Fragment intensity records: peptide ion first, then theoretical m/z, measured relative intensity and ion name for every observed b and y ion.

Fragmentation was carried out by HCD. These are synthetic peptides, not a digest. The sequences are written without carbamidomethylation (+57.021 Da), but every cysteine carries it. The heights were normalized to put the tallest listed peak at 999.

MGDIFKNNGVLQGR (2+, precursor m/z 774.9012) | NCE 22
175.119(170) = y(1)
232.140(320) = y(2)
304.096(210) = b(3)
417.180(210) = b(4)
473.283(350) = y(4)
493.281(190) = y(9) 2+
564.249(400) = b(5)
566.815(549) = y(10) 2+
623.357(919) = y(11) 2+
629.373(220) = y(6)
680.870(300) = y(12) 2+
692.344(360) = b(6)
709.381(300) = y(13) 2+
743.416(480) = y(7)
806.387(160) = b(7)
857.459(999) = y(8)
920.429(180) = b(8)
985.554(729) = y(9)
1132.622(609) = y(10)
1189.603(210) = b(11)

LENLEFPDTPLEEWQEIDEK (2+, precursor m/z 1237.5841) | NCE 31
147.113(30) = y(1)
243.134(380) = b(2)
276.155(130) = y(2)
357.177(999) = b(3)
391.182(240) = y(3)
470.261(270) = b(4)
599.304(350) = b(5)
633.309(300) = y(5)
746.372(280) = b(6)
761.368(150) = y(6)
864.902(120) = y(14) 2+
938.436(310) = y(15) 2+
947.447(310) = y(7)
1059.499(60) = b(9)
1076.490(190) = y(8)
1205.532(150) = y(9)
1415.669(470) = y(11)
1516.717(140) = y(12)
1631.744(70) = y(13)
1728.796(400) = y(14)
1875.865(40) = y(15)

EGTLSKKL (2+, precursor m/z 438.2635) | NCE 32
132.102(470) = y(1)
187.071(190) = b(2)
260.197(869) = y(2)
288.119(130) = b(3)
294.708(200) = y(5) 2+
345.231(240) = y(6) 2+
372.716(330) = b(7) 2+
373.742(200) = y(7) 2+
388.292(260) = y(3)
475.324(999) = y(4)
588.408(340) = y(5)
689.456(140) = y(6)
744.425(400) = b(7)
746.477(170) = y(7)

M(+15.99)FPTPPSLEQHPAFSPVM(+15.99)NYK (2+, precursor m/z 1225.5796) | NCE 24
295.111(182) = b(2)
493.212(182) = b(4)
979.477(999) = y(17) 2+
1078.528(726) = y(19) 2+
1169.566(272) = y(10)
1281.593(272) = b(11)
1957.948(182) = y(17)

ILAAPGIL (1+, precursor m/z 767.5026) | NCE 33
227.175(160) = b(2)
245.186(90) = y(2)
298.213(340) = b(3)
302.207(40) = y(3)
369.250(70) = b(4)
399.260(999) = y(4)
470.297(120) = y(5)
523.324(80) = b(6)
636.408(40) = b(7)

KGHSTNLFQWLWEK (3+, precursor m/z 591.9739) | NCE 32
147.113(290) = y(1)
186.124(30) = b(2)
276.155(190) = y(2)
313.156(270) = b(6) 2+
323.183(80) = b(3)
369.698(819) = b(7) 2+
381.203(30) = y(5) 2+
410.215(80) = b(4)
443.233(250) = b(8) 2+
462.235(979) = y(3)
507.262(160) = b(9) 2+
511.262(70) = b(5)
575.319(589) = y(4)
600.301(80) = b(10) 2+
625.305(539) = b(6)
738.389(949) = b(7)
761.398(999) = y(5)
885.458(340) = b(8)
889.457(699) = y(6)
1013.516(190) = b(9)
1036.525(360) = y(7)
1199.596(30) = b(10)

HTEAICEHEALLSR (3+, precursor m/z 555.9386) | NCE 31
175.119(207) = y(1)
239.114(586) = b(2)
262.151(138) = y(2)
368.156(34) = b(3)
375.235(207) = y(3)
413.233(482) = y(7) 2+
421.179(34) = b(7) 2+
439.194(138) = b(4)
488.319(310) = y(4)
489.709(379) = b(8) 2+
552.278(207) = b(5)
554.230(344) = b(9) 2+
557.769(379) = y(9) 2+
559.356(999) = y(5)
589.748(207) = b(10) 2+
614.311(207) = y(10) 2+
646.290(103) = b(11) 2+
649.830(413) = y(11) 2+
688.399(896) = y(6)
712.308(103) = b(6)
714.351(482) = y(12) 2+
764.875(758) = y(13) 2+
825.458(379) = y(7)
841.351(207) = b(7)
954.500(172) = y(8)
1114.531(276) = y(9)
1227.615(34) = y(10)

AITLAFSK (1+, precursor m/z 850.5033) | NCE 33
147.113(150) = y(1)
185.128(250) = b(2)
234.145(380) = y(2)
286.176(999) = b(3)
381.213(569) = y(3)
399.260(400) = b(4)
452.250(460) = y(4)
470.297(440) = b(5)
565.334(270) = y(5)
617.366(70) = b(6)
666.382(330) = y(6)
704.398(70) = b(7)
779.466(30) = y(7)

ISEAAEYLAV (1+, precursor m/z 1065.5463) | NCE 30
189.123(110) = y(2)
201.123(150) = b(2)
302.207(50) = y(3)
330.166(250) = b(3)
465.271(50) = y(4)
472.240(390) = b(5)
601.283(719) = b(6)
764.346(999) = b(7)
877.430(180) = b(8)
948.467(60) = b(9)

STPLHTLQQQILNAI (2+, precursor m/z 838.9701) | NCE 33
132.102(100) = y(1)
189.087(250) = b(2)
203.139(220) = y(2)
317.182(230) = y(3)
430.266(100) = y(4)
503.769(260) = b(9) 2+
536.283(180) = b(5)
567.799(999) = b(10) 2+
624.341(310) = b(11) 2+
637.330(230) = b(6)
750.414(170) = b(7)
773.423(340) = b(14) 2+
878.473(519) = b(8)
1006.532(509) = b(9)
1134.590(819) = b(10)
1247.674(529) = b(11)
1360.758(280) = b(12)

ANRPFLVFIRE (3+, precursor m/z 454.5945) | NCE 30
282.661(50) = y(4) 2+
293.658(20) = b(5) 2+
304.162(80) = y(2)
342.188(70) = b(3)
350.200(80) = b(6) 2+
399.735(30) = b(7) 2+
417.246(260) = y(3)
564.314(999) = y(4)
586.310(370) = b(5)
588.848(50) = y(9) 2+
645.870(70) = y(10) 2+
663.382(420) = y(5)
699.394(519) = b(6)
776.466(50) = y(6)
798.462(70) = b(7)